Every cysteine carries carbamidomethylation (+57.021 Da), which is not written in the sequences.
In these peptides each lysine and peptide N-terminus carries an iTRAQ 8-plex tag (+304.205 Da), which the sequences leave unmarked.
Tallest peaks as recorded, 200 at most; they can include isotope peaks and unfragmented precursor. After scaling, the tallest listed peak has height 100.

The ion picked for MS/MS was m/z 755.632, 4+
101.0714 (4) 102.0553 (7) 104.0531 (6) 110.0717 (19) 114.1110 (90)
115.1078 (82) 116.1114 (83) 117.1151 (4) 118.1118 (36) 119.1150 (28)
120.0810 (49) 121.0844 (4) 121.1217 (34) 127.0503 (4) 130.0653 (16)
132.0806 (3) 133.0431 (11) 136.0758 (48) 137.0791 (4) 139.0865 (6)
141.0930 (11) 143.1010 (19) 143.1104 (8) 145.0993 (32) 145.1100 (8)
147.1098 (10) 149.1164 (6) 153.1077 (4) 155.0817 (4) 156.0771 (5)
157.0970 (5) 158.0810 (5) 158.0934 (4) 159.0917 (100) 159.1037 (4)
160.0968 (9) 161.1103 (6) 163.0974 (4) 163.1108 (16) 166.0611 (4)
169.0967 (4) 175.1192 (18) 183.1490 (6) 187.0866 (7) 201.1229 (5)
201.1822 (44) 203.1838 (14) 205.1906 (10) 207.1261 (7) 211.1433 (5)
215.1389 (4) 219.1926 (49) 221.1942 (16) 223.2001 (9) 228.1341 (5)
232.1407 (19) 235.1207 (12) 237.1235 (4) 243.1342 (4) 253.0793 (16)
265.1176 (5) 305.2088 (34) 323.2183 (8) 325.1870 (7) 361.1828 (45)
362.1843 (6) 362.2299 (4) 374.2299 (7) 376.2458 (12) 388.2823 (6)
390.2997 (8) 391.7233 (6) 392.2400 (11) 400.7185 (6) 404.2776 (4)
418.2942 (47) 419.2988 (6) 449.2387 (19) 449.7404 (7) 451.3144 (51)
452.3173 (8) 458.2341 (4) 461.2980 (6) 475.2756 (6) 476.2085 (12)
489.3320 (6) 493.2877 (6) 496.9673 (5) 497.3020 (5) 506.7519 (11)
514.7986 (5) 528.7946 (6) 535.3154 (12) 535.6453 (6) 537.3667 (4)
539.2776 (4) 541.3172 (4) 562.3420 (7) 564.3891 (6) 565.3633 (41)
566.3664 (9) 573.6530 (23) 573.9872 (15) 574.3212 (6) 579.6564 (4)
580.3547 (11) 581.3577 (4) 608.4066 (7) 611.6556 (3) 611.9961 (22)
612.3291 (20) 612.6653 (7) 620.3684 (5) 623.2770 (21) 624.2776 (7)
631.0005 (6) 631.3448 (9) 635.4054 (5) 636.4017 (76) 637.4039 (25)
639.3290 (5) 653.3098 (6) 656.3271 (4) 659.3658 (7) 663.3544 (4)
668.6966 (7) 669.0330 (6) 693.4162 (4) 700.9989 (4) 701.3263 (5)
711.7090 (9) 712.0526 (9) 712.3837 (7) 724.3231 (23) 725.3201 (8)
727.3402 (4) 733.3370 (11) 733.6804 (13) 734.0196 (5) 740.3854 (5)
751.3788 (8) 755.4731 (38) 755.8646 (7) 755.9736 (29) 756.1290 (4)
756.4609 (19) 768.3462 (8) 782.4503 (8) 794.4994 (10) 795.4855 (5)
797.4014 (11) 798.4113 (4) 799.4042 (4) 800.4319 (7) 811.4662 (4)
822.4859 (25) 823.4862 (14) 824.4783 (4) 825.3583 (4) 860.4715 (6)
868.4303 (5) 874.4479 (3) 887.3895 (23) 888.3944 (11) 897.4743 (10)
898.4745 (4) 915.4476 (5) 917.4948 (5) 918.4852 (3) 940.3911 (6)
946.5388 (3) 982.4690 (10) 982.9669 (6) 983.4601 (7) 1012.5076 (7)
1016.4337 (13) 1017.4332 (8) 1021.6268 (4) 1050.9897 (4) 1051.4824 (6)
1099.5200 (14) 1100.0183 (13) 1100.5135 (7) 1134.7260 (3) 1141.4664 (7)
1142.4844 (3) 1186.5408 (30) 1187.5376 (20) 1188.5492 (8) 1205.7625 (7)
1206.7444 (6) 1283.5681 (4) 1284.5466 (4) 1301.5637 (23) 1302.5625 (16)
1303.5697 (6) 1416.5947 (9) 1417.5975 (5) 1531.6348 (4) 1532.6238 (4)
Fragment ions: 159.0917: immonium W, 114.1110: reporter ion, 116.1114: reporter ion, 115.1078: reporter ion, 636.4017: b3, 136.0758: immonium Y, 418.2942: b1, 361.1828: y3, 565.3633: b2, 118.1118: reporter ion, 121.1217: reporter ion, 1186.5408: y10, 119.1150: reporter ion, 637.4039: b3 M+1, 822.4859: b4, 573.6530: b9^3, 887.3895: y7, 1301.5637: y11, 724.3231: y6, 611.9961: b10^3, 623.2770: y5, 1187.5376: y10 M+1, 612.3291: b10^3 M+1, 232.1407: y2, 110.0717: immonium H, 175.1192: y1, 1302.5625: y11 M+1, 573.9872: b9^3 M+1, 1099.5200: y16^2, 823.4862: b4 M+1, 1016.4337: y8, 1100.0183: y16^2 M+1, 476.2085: y4, 235.1207: PH internal, 535.3154: b8^3, 888.3944: y7 M+1, 733.3370: y16^3, 897.4743: PHKDN(deam) internal, 982.4690: y14^2, 711.7090: b13^3, 160.0968: immonium W M+1, 566.3664: b2 M+1, 1416.5947: y12, 1188.5492: y10 M+2, 725.3201: y6 M+1, 390.2997: a1, 782.4503: PHKD internal, 1017.4332: y8 M+1, 751.3788: parent-NH3^4, 608.4066: a3, 624.2776: y5 M+1, 1100.5135: y16^2 M+2, 612.6653: b10^3 M+2, 102.0553: immonium E, 207.1261: PH-CO internal, 983.4601: y14^2 M+2, 668.6966: b12^3, 528.7946: b6^2, 1303.5697: y11 M+2, 535.6453: b8^3 M+1, 982.9669: y14^2 M+1, 419.2988: b1 M+1, 574.3212: b9^3 M+2, 669.0330: b12^3 M+1, 1051.4824: y15^2 M+1, 362.1843: y3 M+1, 631.0005: b11^3, 265.1176: YT internal, 1417.5975: y12 M+1, 496.9673: b7^3, 917.4948: b10^2, 497.3020: b7^3 M+1, 1050.9897: y15^2, 1284.5466: y11-NH3, 243.1342: IE internal, 1283.5681: y11-H2O, 237.1235: YT-CO internal, 537.3667: a2, 137.0791: immonium Y M+1, 215.1389: IE-CO internal, 700.9989: y15^3, 158.0934: y1-NH3, 1531.6348: y13, 898.4745: PHKDN(deam) internal M+1, 117.1151: reporter ion
Proposed peptide: IFAWPHKDN(deam)N(deam)GIEYTFDEGR 98%
Theoretical neutral mass: 3018.4973 Da
Matched intensity: 58%
Backbone bonds with an ion: 19 of 19
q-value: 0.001
Measured neutral mass: 3018.499 Da
Order not fixed by the main ion series: none

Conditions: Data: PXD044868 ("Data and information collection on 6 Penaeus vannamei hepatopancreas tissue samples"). Origin (species): Penaeus vannamei. Experimental condition: material: hepatopancreas; treatment: white spot syndrome virus infection; time: 12 h post infection. Digestion enzyme: trypsin. Data were collected on Q Exactive HF.